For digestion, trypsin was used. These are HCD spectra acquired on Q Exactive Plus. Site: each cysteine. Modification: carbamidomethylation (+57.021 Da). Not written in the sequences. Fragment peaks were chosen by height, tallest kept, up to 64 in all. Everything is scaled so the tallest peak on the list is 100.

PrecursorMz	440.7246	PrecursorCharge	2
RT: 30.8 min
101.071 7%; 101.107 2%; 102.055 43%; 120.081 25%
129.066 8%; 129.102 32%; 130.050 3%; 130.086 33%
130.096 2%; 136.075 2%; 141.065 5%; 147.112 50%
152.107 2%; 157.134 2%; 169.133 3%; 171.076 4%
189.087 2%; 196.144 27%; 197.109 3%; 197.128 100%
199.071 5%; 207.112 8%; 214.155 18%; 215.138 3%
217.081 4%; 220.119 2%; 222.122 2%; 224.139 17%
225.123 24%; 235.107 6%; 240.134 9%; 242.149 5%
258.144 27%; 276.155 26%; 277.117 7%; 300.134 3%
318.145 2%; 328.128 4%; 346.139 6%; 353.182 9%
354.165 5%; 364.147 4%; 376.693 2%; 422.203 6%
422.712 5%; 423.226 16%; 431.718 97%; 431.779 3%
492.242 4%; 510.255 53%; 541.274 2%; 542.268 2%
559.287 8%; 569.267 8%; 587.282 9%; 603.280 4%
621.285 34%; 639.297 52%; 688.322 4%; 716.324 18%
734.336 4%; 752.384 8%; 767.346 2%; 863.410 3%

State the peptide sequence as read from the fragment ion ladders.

From precursor m/z 440.7246 and charge 2+, the neutral mass comes to 879.435 Da.

y series, C-terminal end first, starting from the mass of water plus a proton (19.018):
y1 147.112: +128.094 = K
y2 276.155: +129.043 = E
y3 423.226: +147.071 = F
y4 510.255: +87.029 = S
y5 639.297: +129.042 = E
y6 752.384: +113.087 = L/I
Subtracting the last y ion from MH+: 128.06 = Q

In the b series, reading runs from the N-terminus and begins at a proton (1.007):
b2 242.149: +241.142 = tentatively L/I + Q, order unknown
b 734.336: +492.187 = an unread stretch
Between the last b ion and the whole peptide (MH+ - H2O): 128.10 = K

The peptide assignment is QLESFEK, for which the calculated mass is 879.434 Da. The steps do not tell L from I, so the letters chosen there are not shown by the ladders.

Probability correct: 0.99
Fragment assignments: prec-18^2 431.718, y4 510.255, y5 639.297, y1 147.112, immonium E 102.055, y5-18 621.285, y1-17 130.086, y1-18 129.102, y2-18 258.144, y2 276.155, immonium F 120.081, b2-17 225.123, a2 214.155, b6-18 716.324, b2-18 224.139, y3 423.226, b5-18 587.282, b3-18 353.182, y6 752.384, internal SF-28 207.112, internal FE 277.117, a1 101.071, internal ESF-18 346.139, internal SF 235.107, b3-17 354.165, internal ES-18 199.071, b2 242.149, b6 734.336, y4-18 492.242, internal ESF 364.147, internal ES 217.081, immonium K 101.107, y6^2 376.693, internal ES-28 189.087